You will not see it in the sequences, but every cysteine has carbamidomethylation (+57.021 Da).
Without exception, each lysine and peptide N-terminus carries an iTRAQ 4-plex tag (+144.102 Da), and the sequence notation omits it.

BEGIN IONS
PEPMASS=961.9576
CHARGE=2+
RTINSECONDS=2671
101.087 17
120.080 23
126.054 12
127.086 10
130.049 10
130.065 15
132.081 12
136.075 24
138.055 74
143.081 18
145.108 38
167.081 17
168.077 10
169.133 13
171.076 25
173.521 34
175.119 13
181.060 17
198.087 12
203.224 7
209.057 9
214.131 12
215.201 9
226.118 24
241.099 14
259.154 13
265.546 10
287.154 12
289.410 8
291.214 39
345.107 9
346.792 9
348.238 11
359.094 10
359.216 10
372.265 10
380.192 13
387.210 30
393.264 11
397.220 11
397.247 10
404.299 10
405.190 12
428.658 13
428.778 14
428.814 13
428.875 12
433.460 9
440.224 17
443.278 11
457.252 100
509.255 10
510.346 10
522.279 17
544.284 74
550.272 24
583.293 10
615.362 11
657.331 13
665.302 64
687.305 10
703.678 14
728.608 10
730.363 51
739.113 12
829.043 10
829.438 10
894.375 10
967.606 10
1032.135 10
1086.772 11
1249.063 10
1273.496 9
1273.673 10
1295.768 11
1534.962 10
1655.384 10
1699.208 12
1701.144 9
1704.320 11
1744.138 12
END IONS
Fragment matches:
175.119: y1
457.252: y4
544.284: y5
730.363: y6
829.438: y7
259.154: b1
387.210: b2
550.272: b3
665.302: b4
894.375: b6
214.131: y2-H2O
440.224: y4-NH3
359.216: a2
522.279: a3
345.107: internal DND
136.075: imm(Y)
145.108: cleaved tag
Ranked matches:
1. NQYDNDVTVWSPQGR	99%
Share of listed intensity explained: 37%
Cleavages seen: 10 of 14
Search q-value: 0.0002
From protein: Proteasome subunit alpha type-1 (PSMA1, P25786)
Organism: Homo sapiens

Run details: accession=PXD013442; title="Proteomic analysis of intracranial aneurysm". The sample was sourced from Homo sapiens. The sample: material: brain vessel tissue; groups in itraq mix: control and three intracranial aneurysm subgroups (pooled). Protein cleavage by trypsin. Instrument used: LTQ Orbitrap. Fragmentation used: HCD.